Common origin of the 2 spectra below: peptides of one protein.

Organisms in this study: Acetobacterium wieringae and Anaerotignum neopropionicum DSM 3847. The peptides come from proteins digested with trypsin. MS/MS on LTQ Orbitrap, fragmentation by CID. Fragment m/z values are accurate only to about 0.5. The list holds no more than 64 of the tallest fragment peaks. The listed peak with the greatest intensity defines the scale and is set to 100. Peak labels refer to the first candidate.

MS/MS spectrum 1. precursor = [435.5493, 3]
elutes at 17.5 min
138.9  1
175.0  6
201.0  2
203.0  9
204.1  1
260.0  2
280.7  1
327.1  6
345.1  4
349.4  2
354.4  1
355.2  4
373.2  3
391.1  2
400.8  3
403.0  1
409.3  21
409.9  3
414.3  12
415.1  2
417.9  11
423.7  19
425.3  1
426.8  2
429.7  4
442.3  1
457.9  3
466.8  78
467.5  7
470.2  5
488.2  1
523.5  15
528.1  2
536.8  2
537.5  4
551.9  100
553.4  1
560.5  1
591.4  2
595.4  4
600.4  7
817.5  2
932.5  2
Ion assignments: 175.0 is a2, 203.0 is b2, 355.2 is b4-H2O, 409.3 is y8(2+), 429.7 is p-H2O(3+), 457.9 is y9-H2O(2+), 466.8 is y9(2+), 470.2 is b5-H2O, 523.5 is y10(2+), 551.9 is y11(2+), 595.4 is y12(2+), 817.5 is y8, 932.5 is y9
Candidate: DSGIDGAEDLKGK (confidence 99%)

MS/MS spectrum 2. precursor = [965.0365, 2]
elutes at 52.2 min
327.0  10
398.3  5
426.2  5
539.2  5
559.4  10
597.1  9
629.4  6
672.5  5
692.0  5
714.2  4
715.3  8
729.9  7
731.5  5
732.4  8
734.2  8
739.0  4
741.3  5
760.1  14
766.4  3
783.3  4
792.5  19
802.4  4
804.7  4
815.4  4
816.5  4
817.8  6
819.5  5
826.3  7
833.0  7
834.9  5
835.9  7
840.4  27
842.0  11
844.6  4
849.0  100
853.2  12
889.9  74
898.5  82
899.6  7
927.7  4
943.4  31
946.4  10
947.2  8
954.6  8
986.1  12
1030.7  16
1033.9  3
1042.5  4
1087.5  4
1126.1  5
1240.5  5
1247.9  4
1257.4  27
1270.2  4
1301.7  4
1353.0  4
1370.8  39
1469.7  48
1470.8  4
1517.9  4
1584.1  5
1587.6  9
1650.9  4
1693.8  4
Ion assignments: 559.4 is y5, 672.5 is y6, 715.3 is y13(2+), 792.5 is b15(2+), 844.6 is b8, 849.0 is b16(2+), 898.5 is b17(2+), 943.4 is b9, 1030.7 is b10, 1257.4 is b12, 1301.7 is y12, 1370.8 is b13, 1469.7 is b14, 1470.8 is b14 iso1
Candidate: GILSEKTDVSNLIVNLVD (confidence 99%)

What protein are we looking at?
Putative thiamine biosynthesis protein (CLNEO_01630, A0A136WHW1, Anaerotignum neopropionicum).

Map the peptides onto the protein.
DSGIDGAEDLKGK (137-149), GILSEKTDVSNLIVNLVD (327-344).

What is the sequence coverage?
The covered part amounts to 31 of 344 residues (9%).